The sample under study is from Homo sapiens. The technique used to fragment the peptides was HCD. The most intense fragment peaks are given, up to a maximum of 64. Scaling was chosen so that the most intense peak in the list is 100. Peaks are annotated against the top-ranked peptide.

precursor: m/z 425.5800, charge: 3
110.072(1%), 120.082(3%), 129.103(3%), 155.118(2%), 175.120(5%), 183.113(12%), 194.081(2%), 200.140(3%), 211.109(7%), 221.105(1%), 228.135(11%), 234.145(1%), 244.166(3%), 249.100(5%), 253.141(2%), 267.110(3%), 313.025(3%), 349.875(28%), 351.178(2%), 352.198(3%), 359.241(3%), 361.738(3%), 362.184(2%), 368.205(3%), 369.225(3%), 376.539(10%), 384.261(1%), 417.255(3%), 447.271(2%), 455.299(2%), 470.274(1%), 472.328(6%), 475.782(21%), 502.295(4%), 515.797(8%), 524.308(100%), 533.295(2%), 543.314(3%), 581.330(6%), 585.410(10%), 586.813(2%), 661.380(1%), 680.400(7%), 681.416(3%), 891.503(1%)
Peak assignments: 175.120: y1, 369.225: y3, 470.274: y4, 447.271: y8^2+, 475.782: y9^2+, 524.308: y10^2+, 349.875: y10^3+, 581.330: y11^2+, 228.135: b2, 502.295: b10^2+, 352.198: y3-NH3, 515.797: y10-NH3^2+, 211.109: b2-NH3, 200.140: a2, 368.205: internal PGGR
Likeliest peptide: LNPGGRPITPPR, 90%
Calculated mass: 1273.7255 Da; Mass error: -5.7 ppm; From protein: Serine/threonine-protein phosphatase PP1-alpha catalytic subunit (PPP1CA, P62136); Protein's organism: Homo sapiens; Measured neutral mass: 1273.718 Da